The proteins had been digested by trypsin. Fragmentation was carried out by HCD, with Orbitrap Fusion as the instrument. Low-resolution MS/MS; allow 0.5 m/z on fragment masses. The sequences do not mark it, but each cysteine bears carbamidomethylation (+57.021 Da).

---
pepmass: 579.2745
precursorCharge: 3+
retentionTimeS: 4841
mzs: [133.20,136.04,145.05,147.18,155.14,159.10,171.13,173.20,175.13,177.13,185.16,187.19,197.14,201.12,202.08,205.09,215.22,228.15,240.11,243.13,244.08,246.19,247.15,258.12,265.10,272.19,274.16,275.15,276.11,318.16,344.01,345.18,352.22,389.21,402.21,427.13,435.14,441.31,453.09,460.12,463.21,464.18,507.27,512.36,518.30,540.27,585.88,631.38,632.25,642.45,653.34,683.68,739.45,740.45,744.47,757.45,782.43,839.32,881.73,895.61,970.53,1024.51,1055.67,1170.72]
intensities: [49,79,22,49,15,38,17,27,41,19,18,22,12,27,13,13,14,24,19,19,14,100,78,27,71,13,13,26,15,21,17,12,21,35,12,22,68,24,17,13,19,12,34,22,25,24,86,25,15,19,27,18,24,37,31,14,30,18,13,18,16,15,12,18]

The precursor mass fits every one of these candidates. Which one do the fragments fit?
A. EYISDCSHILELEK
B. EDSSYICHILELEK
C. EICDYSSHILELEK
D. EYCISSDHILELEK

D

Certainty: almost certain, 99%
Peak annotations:
* 147.18 = y1
* 389.21 = y3
* 518.30 = y4
* 631.38 = y5
* 744.47 = y6
* 441.31 = y7(2+)
* 1170.72 = y10
* 585.88 = y10(2+)
* 642.45 = y11(2+)
* 453.09 = b3
* 653.34 = b5
* 740.45 = b6
* 275.15 = b2-H2O
* 435.14 = b3-H2O
* 265.10 = a2
* 136.04 = immonium Y